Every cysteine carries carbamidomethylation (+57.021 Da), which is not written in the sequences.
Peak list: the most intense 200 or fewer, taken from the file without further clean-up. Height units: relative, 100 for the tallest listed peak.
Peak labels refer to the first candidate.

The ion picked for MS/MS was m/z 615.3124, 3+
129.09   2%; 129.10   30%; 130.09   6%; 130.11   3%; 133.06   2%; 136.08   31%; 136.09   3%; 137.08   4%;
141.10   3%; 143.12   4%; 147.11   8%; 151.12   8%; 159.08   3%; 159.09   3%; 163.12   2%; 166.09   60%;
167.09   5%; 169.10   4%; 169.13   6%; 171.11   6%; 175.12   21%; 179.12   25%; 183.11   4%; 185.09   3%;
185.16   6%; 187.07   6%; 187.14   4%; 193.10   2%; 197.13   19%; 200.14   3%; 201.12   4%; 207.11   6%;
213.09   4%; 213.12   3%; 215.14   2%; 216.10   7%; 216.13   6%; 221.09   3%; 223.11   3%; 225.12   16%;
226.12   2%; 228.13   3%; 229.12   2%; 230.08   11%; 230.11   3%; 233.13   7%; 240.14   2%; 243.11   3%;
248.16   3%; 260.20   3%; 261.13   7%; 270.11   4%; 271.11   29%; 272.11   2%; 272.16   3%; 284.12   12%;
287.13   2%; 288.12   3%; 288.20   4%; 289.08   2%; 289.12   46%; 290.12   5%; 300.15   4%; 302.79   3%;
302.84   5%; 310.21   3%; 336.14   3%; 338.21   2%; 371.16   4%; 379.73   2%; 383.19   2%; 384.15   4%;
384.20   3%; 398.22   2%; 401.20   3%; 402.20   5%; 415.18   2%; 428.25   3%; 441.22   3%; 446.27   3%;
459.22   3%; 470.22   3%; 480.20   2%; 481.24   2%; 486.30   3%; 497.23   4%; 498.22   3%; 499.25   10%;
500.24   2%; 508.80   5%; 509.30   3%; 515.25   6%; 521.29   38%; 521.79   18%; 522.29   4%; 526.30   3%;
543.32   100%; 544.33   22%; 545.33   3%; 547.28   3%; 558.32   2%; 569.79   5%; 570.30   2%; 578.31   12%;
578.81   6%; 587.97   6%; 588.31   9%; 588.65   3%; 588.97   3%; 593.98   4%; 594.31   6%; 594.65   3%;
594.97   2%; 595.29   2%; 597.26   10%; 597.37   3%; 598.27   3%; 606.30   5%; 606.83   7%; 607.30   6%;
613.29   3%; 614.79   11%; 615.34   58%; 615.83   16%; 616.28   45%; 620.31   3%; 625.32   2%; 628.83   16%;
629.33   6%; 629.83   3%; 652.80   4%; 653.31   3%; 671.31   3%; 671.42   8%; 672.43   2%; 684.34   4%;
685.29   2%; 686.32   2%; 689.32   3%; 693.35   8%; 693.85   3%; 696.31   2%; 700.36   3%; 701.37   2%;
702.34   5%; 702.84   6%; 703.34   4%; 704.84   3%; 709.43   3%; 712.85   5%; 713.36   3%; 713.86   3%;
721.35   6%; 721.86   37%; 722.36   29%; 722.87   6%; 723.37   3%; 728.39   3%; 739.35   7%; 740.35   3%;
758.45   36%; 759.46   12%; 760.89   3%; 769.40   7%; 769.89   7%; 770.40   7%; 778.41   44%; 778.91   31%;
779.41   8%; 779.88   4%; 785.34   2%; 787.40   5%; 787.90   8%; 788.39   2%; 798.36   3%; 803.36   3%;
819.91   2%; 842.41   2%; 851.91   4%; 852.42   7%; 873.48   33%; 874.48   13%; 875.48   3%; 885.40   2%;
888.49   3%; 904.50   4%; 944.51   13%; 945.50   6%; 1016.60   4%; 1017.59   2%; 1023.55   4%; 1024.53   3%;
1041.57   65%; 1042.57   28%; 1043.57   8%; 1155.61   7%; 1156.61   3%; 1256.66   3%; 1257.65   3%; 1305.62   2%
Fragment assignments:
mz,ion
543.32,y(5)
1041.57,y(10)
289.12,b(2)
778.41,y(15)²⁺
521.29,y(10)²⁺
721.86,y(14)²⁺
758.45,y(7)
873.48,y(8)
778.91,y(15)²⁺ iso1
271.11,b(2)-H2O
722.36,y(14)²⁺ iso1
1042.57,y(10) iso1
544.33,y(5) iso1
175.12,y(1)
197.13,TI-H2O internal
521.79,y(10)²⁺ iso1
628.83,y(12)²⁺
225.12,b(2)-CH4SO
944.51,y(9)
874.48,y(8) iso1
759.46,y(7) iso1
578.31,y(11)²⁺
284.12,PAD internal
499.25,PADSK internal
671.42,y(6)
779.41,y(15)²⁺ iso2
1043.57,y(10) iso2
769.89,y(15)-NH3²⁺
1155.61,y(11)
216.10,TN internal
769.40,y(15)-H2O²⁺
261.13,a(2)
852.42,y(16)²⁺ iso1
187.07,GE internal
578.81,y(11)²⁺ iso1
722.87,y(14)²⁺ iso2
629.33,y(12)²⁺ iso1
171.11,LG internal
594.31,parent-CH4SO³⁺ iso1
216.13,SK internal
290.12,b(2) iso1
712.85,y(14)-H2O²⁺
402.20,b(3)
569.79,y(11)-NH3²⁺
169.10,PA internal
851.91,y(16)²⁺
593.98,parent-CH4SO³⁺
371.16,PADS internal
522.29,y(10)²⁺ iso2
187.14,TI-CO internal
143.12,LG-CO internal
288.20,y(2)
270.11,GET-H2O internal
300.15,LGE internal
1023.55,y(10)-H2O
713.36,y(14)-H2O²⁺ iso1
446.27,y(4)
384.20,b(3)-H2O
671.31,b(6)-H2O
803.36,b(7)
545.33,y(5) iso2
288.12,GET internal
141.10,PA-CO internal
594.65,parent-CH4SO³⁺ iso2
629.83,y(12)²⁺ iso2
1256.66,y(12)
159.08,GT internal
441.22,b(4)-H2O
723.37,y(14)²⁺ iso3
713.86,y(14)-H2O²⁺ iso2
272.16,y(5)²⁺
689.32,b(6)
1156.61,y(11) iso1
401.20,LGET internal
459.22,b(4)
526.30,y(5)-NH3
1024.53,y(10)-NH3
785.34,b(7)-H2O
672.43,y(6) iso1
625.32,b(6)-CH4SO
215.14,TI internal
338.21,b(3)-CH4SO
272.11,b(2)-H2O iso1
379.73,y(7)²⁺
Candidate: [Acetyl]-VM[Oxidation]LGETNPADSKPGTIR, probability 0.85
PTMs: acetylation on the N-terminus and oxidation on M2; Elemental formula: C77H130N22O28S; Bonds covered: 15 of 16; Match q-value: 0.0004; Order not shown by the fragments: G14-T15

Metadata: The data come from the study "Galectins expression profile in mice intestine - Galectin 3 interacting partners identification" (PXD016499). The sample is from Mus musculus. The sample: strain: C57BL/6; material: jejunum enterocytes. Proteins were digested with trypsin. MS2 fragmentation method: HCD.